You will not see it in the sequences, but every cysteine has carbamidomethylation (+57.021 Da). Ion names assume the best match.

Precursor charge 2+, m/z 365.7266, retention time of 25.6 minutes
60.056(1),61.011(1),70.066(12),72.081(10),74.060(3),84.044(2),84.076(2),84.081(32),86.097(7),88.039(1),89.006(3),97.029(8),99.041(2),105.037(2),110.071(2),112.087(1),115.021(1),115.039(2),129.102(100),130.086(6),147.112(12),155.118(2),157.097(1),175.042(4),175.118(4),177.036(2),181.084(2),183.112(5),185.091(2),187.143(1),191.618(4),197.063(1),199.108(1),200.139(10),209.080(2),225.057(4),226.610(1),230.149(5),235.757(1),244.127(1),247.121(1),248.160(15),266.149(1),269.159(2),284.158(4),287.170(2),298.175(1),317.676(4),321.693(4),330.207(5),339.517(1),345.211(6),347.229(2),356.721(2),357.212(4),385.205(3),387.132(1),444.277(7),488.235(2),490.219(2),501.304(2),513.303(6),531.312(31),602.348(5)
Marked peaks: 147.112 = y1 +K | 248.160 = y2 +T | 347.229 = y3 +V | 444.277 = y4 +P | 531.312 = y5 +S | 330.207 = y6 2+ +K | 200.139 = b2 +AK | 287.170 = b3 +S | 129.102 = y1-H2O | 130.086 = y1-NH3 | 230.149 = y2-H2O | 513.303 = y5-H2O | 321.693 = y6-NH3 2+ | 183.112 = b2-NH3 | 269.159 = b3-H2O | 284.158 = b6-NH3 2+ | 356.721 = p-H2O 2+ | 357.212 = p-NH3 2+ | 298.175 = internal PVT | 385.205 = internal SPVT | 70.066 = immonium P | 72.081 = immonium V | 74.060 = immonium T | 84.081 = immonium K-NH3
Shortlist:
1) AKSPVTK (probable, 90%)
Modifications: none; Elemental formula: C32H59N9O10; Theoretical neutral mass: 729.4385 Da; Precursor error: +0.2 ppm; Intensity explained: 75%; Backbone bonds with an ion: 6 of 6; Order not shown by the fragments: none

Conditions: The study's record names Macaca mulatta and Rattus norvegicus. The protein sample was treated with trypsin for digestion. Measured on Q Exactive.